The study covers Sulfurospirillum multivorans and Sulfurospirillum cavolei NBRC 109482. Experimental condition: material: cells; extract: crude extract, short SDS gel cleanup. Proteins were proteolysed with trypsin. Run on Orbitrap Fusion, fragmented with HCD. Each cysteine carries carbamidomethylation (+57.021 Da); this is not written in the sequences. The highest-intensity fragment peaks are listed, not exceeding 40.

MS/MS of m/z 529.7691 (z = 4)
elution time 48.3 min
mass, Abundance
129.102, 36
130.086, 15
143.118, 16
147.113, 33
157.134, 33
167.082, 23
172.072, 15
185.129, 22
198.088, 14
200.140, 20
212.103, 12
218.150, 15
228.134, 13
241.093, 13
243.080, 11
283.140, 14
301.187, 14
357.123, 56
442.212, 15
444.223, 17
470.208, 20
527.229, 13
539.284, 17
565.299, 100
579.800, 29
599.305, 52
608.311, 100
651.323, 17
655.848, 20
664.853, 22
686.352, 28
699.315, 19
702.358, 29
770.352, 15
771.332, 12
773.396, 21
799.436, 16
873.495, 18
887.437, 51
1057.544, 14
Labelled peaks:
- 147.113: y1
- 218.150: y2
- 565.299: y5
- 702.358: y6
- 773.396: y7
- 887.437: y8
- 444.223: y8++
- 1057.544: y10
- 579.800: y11++
- 608.311: y12++
- 664.853: y13++
- 129.102: y1-H2O
- 130.086: y1-NH3
- 200.140: y2-H2O
- 599.305: y12-H2O++
- 655.848: y13-H2O++
- 243.080: b2-H2O
- 357.123: b3-H2O
- 470.208: b4-H2O
- 527.229: b5-H2O
- 699.315: b7-H2O
- 770.352: b8-H2O
- 771.332: b8-NH3
- 157.134: int. AI-CO
- 185.129: int. AI
- 228.134: int. NL
Call: EMNLGATAIGTGINAHPSYAK
Posterior probability: 0.99
Modifications: none; Monoisotopic mass: 2115.0419 Da; Precursor error: +2.6 ppm; Share of listed intensity explained: 77%; Bond coverage: 10 of 20; Protein: Aspartate ammonia-lyase (aspA2, A0AA86E0R0); Order taken from the database: E1-A8, G12-I13, P17-Y19